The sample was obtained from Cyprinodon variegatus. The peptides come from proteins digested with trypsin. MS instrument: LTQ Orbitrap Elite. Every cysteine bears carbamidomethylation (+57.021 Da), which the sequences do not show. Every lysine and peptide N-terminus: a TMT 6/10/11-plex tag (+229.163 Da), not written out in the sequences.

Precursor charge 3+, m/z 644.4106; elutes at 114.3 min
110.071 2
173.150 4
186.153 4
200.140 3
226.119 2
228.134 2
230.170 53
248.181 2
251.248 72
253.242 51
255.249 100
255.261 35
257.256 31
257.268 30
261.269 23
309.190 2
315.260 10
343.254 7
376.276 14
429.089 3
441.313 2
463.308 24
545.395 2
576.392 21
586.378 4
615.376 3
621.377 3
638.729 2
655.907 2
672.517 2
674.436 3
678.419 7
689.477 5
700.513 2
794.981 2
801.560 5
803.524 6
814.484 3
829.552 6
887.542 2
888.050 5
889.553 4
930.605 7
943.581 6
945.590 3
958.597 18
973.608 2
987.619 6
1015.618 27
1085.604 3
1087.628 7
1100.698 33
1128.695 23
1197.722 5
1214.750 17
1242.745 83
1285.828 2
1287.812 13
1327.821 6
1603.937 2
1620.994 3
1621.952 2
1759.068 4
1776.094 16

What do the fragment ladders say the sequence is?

Charge 3+ and m/z 644.4106 put the neutral mass of the precursor at 1930.210 Da.

y series read C-terminus first; origin at water plus a proton (19.018):
y1 376.276: +357.258 = K(+229.16)
y2 463.308: +87.032 = S
y3 576.392: +113.084 = L/I
y4 689.477: +113.085 = L/I
y5 803.524: +114.047 = N
Step from the last y ion to MH+: 1127.69 = residues left unassigned

We read the b series from the N-terminus, starting from a proton (1.007):
b1 343.254: +342.247 = L/I with the terminal +229.16
b2 700.513: +357.259 = K(+229.16)
b3 829.552: +129.039 = E
b4 958.597: +129.045 = E
b5 1015.618: +57.021 = G
b6 1128.695: +113.077 = L/I
b7 1242.745: +114.050 = N

The spectrum is assigned to LKEEGLNIISK, calculated mass 1930.207 Da. These steps cannot tell L from I.

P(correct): 99%
Labelled peaks: tag ion 230.170 | a1 315.260 | b1 343.254 | y1 376.276 | y2 463.308 | y3 576.392 | p-NH3+++ 638.729 | a2 672.517 | b8++ 678.419 | y4 689.477 | b2 700.513 | y10++ 794.981 | a3 801.560 | y5 803.524 | b3 829.552 | a4 930.605 | b4 958.597 | a5 987.619 | b5 1015.618 | b6 1128.695 | a7 1214.750 | b7 1242.745